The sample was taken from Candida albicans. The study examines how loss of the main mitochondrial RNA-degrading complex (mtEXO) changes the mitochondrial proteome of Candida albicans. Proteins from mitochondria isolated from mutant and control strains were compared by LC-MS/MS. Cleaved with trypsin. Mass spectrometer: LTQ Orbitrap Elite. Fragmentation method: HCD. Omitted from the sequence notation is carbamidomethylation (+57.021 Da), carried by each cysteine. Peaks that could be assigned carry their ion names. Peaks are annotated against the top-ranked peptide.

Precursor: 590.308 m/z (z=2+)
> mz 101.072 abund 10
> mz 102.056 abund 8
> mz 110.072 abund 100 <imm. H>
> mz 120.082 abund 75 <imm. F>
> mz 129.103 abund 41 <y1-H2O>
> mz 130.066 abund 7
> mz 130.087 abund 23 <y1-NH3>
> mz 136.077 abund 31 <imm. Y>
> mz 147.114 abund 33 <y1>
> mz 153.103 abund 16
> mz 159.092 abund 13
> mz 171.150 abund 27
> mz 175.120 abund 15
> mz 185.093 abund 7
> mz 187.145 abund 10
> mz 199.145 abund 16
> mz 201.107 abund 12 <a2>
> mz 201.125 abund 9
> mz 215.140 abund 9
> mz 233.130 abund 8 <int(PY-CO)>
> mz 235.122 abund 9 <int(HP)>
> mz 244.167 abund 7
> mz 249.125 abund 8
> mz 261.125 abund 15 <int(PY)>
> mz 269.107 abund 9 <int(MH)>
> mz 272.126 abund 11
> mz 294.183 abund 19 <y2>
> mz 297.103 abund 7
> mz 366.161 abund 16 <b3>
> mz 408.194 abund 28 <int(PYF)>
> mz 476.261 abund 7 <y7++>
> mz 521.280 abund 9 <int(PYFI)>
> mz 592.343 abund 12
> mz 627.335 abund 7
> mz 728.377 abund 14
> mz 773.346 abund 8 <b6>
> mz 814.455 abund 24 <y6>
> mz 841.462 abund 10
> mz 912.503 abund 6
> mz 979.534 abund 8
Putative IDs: {"PMHPYFIFK": 0.99}
PTMs: none
Molecular formula: C60H82N12O11S
Calculated monoisotopic mass: 1178.5947 Da
Bond coverage: 5 of 8
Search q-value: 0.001
Protein: Cytochrome b (COB, P0C8L0)
Protein positions: 220-228
Taxon: Candida albicans
Neutral mass: 1178.601 Da
Order not fixed by the main ion series: P1-M2, P4-F6